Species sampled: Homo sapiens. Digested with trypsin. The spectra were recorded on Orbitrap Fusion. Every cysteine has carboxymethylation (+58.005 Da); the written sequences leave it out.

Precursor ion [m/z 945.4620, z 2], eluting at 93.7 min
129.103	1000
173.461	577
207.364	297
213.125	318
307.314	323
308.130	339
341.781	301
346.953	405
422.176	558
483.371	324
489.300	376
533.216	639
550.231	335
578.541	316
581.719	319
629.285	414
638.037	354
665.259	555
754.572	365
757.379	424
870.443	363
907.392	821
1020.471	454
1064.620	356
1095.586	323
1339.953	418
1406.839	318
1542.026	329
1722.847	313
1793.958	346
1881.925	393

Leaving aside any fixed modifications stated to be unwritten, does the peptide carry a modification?
Nope.

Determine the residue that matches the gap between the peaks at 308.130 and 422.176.
Observed 114.046, residue mass 114.043, matched to asparagine (N).

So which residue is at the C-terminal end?
K, lysine.

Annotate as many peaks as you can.
308.13 = y2 | 422.18 = y3 | 550.23 = y4 | 665.26 = y5 | 907.39 = y7 | 1020.47 = y8 | 757.38 = b6 | 129.10 = y1-18

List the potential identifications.
1. KLEEEQIILEDQNCK: 99%